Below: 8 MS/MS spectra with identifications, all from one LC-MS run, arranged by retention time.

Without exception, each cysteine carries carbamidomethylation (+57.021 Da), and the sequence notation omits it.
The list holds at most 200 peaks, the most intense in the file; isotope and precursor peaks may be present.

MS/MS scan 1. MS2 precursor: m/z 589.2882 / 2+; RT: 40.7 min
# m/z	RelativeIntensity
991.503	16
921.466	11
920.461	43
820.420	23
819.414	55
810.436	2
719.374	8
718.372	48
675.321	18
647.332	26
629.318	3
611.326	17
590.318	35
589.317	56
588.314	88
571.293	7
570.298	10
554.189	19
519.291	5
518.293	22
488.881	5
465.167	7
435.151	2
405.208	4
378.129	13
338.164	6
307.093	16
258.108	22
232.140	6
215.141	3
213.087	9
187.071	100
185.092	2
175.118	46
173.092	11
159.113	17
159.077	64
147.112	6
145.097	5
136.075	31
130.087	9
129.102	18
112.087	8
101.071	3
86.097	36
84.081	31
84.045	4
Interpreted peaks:
84.045  immonium E-18
86.097  immonium L/I
112.087  immonium R-17
145.097  int(AT-28)
159.077  a(2)
173.092  int(AT)
175.118  y(1)
187.071  b(2)
258.108  b(3)
405.208  y(3)
518.293  y(4)
519.291  y(4) M+1
629.318  y(5)-18
647.332  y(5)
718.372  y(6)
719.374  y(6) M+1
819.414  y(7)
820.420  y(7) M+1
920.461  y(8)
921.466  y(8) M+1
991.503  y(9)
Peptide call: DAATTAEITER (prob. 99%)
Elemental formula: C47H80N14O21; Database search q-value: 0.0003; Precursor neutral mass: 1176.562 Da

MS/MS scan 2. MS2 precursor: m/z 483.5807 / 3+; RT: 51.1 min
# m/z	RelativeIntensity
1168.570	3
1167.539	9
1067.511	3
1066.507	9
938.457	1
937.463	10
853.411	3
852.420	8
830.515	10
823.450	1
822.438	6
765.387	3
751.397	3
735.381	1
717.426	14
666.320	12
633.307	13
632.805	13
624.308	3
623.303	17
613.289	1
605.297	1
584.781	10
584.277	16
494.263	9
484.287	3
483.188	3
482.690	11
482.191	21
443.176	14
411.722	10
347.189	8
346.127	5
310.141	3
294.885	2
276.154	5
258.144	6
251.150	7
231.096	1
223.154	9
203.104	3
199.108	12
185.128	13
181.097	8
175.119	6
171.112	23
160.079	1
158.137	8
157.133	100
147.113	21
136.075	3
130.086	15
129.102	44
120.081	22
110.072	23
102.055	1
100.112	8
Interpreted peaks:
102.055  immonium E
120.081  immonium F
129.102  y(1)-18
130.086  y(1)-17
147.113  y(1)
157.133  a(2)
158.137  a(2) M+1
171.112  int(PT-28)
181.097  int(PT-18)
185.128  b(2)
199.108  int(PT)
203.104  int(TE-28)
231.096  int(TE)
258.144  y(2)-18
276.154  y(2)
346.127  int(TED)
347.189  y(3)
411.722  y(7)^2
443.176  int(PTED)
494.263  y(4)
584.277  y(10)^2
584.781  y(10)^2 M+1
605.297  y(5)-18
623.303  y(5)
624.308  y(5) M+1
632.805  y(11)^2
633.307  y(11)^2 M+1
751.397  y(6)
822.438  y(7)
937.463  y(8)
1066.507  y(9)
1067.511  y(9) M+1
1167.539  y(10)
Peptide call: AIPTEDAKEFAEK (prob. 99%)
Elemental formula: C64H101N15O23; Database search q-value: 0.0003; Precursor neutral mass: 1447.720 Da

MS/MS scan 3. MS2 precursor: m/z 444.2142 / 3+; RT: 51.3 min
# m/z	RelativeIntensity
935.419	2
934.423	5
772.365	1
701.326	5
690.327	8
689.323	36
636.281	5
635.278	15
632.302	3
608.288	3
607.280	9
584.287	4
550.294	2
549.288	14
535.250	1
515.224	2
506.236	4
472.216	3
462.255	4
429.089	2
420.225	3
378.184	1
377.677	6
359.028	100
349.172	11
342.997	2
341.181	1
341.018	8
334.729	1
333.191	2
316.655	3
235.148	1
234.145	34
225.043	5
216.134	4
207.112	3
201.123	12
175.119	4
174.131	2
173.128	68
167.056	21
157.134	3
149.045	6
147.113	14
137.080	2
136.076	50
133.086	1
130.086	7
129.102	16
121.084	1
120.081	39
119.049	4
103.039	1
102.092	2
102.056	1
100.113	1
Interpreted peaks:
102.056  immonium E
120.081  immonium F
121.084  immonium F M+1
129.102  y(1)-18
130.086  y(1)-17
136.076  immonium Y
137.080  immonium Y M+1
147.113  y(1)
207.112  a(2)
216.134  y(2)-18
234.145  y(2)
235.148  y(2) M+1
349.172  y(3)
462.255  y(4)
472.216  int(ARDE)
506.236  b(4)
549.288  y(5)
550.294  y(5) M+1
584.287  y(10)^2
607.280  a(5)
608.288  a(5) M+1
635.278  b(5)
636.281  b(5) M+1
Peptide call: YARDEFSLDSK (prob. 99%)
Elemental formula: C58H87N15O21; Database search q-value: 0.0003; Precursor neutral mass: 1329.621 Da

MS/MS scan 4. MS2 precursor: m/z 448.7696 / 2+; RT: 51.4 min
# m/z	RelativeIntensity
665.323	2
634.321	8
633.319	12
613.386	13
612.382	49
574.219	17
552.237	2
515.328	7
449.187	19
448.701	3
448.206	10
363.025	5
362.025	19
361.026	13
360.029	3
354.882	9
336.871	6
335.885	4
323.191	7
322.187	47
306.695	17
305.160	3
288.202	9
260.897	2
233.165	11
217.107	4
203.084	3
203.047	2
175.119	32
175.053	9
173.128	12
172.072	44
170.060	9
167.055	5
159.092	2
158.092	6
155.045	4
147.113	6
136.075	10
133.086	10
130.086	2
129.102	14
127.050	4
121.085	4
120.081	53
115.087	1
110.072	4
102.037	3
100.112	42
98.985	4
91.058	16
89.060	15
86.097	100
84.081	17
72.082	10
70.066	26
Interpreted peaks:
70.066  immonium P
72.082  immonium V
86.097  immonium L/I
155.045  b(2)-17
158.092  y(1)-17
172.072  b(2)
175.119  y(1)
288.202  y(2)
306.695  y(5)^2
515.328  y(4)
612.382  y(5)
613.386  y(5) M+1
Peptide call: GNLPQVIR (prob. 98%)
Elemental formula: C39H69N13O11; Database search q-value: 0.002; Precursor neutral mass: 895.525 Da

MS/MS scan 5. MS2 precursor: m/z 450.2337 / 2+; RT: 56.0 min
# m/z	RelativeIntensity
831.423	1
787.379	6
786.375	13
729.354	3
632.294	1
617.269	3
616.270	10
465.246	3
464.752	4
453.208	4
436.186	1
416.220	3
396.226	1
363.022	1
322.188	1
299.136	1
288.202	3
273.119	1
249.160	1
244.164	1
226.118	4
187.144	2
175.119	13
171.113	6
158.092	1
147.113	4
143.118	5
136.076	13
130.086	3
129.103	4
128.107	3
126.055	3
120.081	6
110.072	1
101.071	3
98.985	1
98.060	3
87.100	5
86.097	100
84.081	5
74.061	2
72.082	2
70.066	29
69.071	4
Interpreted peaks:
86.097  immonium L/I
87.100  immonium L/I M+1
136.076  immonium Y
143.118  a(2)
158.092  y(1)-17
171.113  b(2)
175.119  y(1)
273.119  y(2)-17
436.186  y(3)-17
453.208  y(3)
616.270  y(4)
617.269  y(4) M+1
729.354  y(5)
786.375  y(6)
787.379  y(6) M+1
Peptide call: IGIYYDR (prob. 95%)
Elemental formula: C42H62N10O12; Precursor neutral mass: 898.453 Da

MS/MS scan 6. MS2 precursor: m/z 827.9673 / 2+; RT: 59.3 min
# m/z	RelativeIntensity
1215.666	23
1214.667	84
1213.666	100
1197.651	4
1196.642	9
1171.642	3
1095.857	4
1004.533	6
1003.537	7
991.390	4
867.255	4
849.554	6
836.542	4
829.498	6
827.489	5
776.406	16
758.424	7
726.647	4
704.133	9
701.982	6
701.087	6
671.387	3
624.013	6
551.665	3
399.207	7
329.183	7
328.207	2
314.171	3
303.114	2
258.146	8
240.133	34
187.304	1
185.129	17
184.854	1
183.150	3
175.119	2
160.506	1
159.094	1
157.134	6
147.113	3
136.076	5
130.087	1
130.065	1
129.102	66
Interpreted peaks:
136.076  immonium Y
157.134  a(2)
175.119  y(1)
185.129  b(2)
240.133  int(EK-18)
258.146  int(EK)
314.171  b(3)
329.183  int(AEK)
399.207  y(3)
671.387  y(11)^2
776.406  y(6)
1003.537  y(8)
1004.533  y(8) M+1
1196.642  y(10)-17
1197.651  y(10)-17 M+1
1213.666  y(10)
1214.667  y(10) M+1
1215.666  y(10) M+2
Peptide call: IAEKPLNLTYIHSR (prob. 99%)
Elemental formula: C75H123N21O21; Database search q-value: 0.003; Precursor neutral mass: 1653.920 Da

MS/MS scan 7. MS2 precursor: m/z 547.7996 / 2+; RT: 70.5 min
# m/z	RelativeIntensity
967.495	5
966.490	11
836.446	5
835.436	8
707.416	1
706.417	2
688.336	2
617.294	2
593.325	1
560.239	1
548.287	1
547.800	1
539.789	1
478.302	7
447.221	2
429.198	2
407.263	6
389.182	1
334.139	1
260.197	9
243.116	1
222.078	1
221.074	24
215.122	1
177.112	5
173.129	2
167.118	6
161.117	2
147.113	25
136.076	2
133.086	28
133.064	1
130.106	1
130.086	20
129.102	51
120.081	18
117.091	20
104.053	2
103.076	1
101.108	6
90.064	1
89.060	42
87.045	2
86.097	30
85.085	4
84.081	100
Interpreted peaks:
84.081  immonium K-17
85.085  immonium K-17 M+1
86.097  immonium L/I
101.108  a(1)
104.053  immonium M
120.081  immonium F
129.102  y(1)-18
130.086  y(1)-17
130.106  y(1)-18 M+1
147.113  y(1)
243.116  b(2)-17
260.197  y(2)
334.139  int(DAF)
389.182  b(3)
407.263  y(3)
429.198  int(ELDA)
447.221  int(LDAF)
478.302  y(4)
547.800  precursor^2
593.325  y(5)
617.294  b(5)
688.336  b(6)
706.417  y(6)
707.416  y(6) M+1
966.490  y(8)
967.495  y(8) M+1
Peptide call: KMELDAFLK (prob. 99%)
Elemental formula: C50H83N11O14S; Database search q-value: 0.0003; Precursor neutral mass: 1093.585 Da

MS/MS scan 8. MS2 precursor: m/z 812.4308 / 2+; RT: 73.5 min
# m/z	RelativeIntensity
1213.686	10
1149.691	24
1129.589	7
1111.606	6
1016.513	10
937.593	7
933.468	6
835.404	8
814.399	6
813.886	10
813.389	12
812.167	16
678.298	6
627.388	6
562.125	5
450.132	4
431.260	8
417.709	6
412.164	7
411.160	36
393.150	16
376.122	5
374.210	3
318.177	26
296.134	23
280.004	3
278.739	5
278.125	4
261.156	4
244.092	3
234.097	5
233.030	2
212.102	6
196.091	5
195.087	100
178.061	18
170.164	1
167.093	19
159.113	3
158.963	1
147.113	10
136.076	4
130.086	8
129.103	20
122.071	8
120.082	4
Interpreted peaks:
129.103  y(1)-18
130.086  y(1)-17
147.113  y(1)
167.093  a(2)
195.087  b(2)
196.091  b(2) M+1
212.102  int(PN)
261.156  y(2)
278.125  b(3)-18
296.134  b(3)
318.177  y(3)
374.210  int(M[Oxidation]LI)
393.150  b(4)-18
411.160  b(4)
412.164  b(4) M+1
417.709  b(8)^2
431.260  y(4)
933.468  b(9)
1016.513  b(10)-64
1149.691  y(11)-64
1213.686  y(11)
Peptide call: GHTDPNIVVM[Oxidation]LIGNK (prob. 99%)
Elemental formula: C70H118N20O22S; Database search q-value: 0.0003; Precursor neutral mass: 1622.847 Da

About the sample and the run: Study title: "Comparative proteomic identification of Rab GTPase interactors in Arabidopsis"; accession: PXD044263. The sample derives from Arabidopsis thaliana. Liquid-grown seedling roots treated with NAA; DTSSP crosslinking, microsome solubilisation in CHAPS, anti-GFP magnetic bead co-IP; short SDS-PAGE, in-gel trypsin digestion; C18 nanoLC 60 min gradient, Q Exactive HF, top-12 HCD. Enzyme used for proteolysis: trypsin.